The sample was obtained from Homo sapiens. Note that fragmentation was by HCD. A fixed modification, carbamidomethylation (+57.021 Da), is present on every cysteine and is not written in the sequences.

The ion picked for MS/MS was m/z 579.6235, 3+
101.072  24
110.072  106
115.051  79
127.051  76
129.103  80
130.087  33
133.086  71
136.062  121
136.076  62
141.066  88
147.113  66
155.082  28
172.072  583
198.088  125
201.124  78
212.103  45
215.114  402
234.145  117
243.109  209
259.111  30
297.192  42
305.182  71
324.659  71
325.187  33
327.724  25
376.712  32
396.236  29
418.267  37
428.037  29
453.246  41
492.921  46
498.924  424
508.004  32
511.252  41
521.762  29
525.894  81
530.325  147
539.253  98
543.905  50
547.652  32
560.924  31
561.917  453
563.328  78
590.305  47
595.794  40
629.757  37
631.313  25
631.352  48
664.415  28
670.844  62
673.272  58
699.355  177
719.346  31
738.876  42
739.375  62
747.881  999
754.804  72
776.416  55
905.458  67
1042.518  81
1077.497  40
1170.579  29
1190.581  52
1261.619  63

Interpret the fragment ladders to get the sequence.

The precursor ion (m/z 579.6235, charge 3+) has a neutral mass of 1735.849 Da.

y series, read from the C-terminus, beginning at water plus a proton (19.018):
y1 147.113: +128.095 = K
y2 234.145: +87.032 = S
y3 305.182: +71.037 = A
y4 418.267: +113.085 = L/I
y? 776.416: +358.149 = a gap (residues unknown)
y? 905.458: +129.042 = E
y? 1042.518: +137.060 = H
y? 1170.579: +128.061 = Q
Taking the last y ion from MH+ leaves 566.28 = a gap (residues unknown)

b series, read from the N-terminus, beginning at a proton (1.007):
b? 115.051: +114.044 = a mass that would fit N, or G + G
b? 172.072: +57.021 = G
b? 243.109: +71.037 = A

From b 243.109, y 1170.579 and the neutral mass: 324.18 = a gap (residues unknown)

Partial sequence: <gap 114.044>GA<gap 324.18>QHE<gap 358.149>LASK. Leu and Ile weigh the same, so both are written L.

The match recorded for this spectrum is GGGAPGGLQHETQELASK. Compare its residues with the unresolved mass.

GG accounts for the 114.044 gap (calc. 114.043).
PGGL accounts for the 324.18 gap (calc. 324.180).
TQE accounts for the 358.149 gap (calc. 358.149).
Its calculated mass is 1735.849 Da, and the precursor gives 1735.849.

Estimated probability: 99%
Fragment assignments:
ion	m/z
y1 +K	147.113
y2 +S	234.145
y3 +A	305.182
y4 +L	418.267
y7 +TQE	776.416
y8 +E	905.458
y9 +H	1042.518
y9++	521.762
y10 +Q	1170.579
y12++ +GL	670.844
y13++ +G	699.355
y14++ +P	747.881
b2 +GG	115.051
b3 +G	172.072
b4 +A	243.109
y1-H2O	129.103
y1-NH3	130.087
y4-NH3++	201.124
y14-H2O++	738.876
y14-NH3++	739.375
a4	215.114
PG internal	155.082
PGG internal	212.103
PGGL internal	325.187
PGGLQ internal	453.246
PGGLQH internal	590.305
imm Q	101.072
imm H	110.072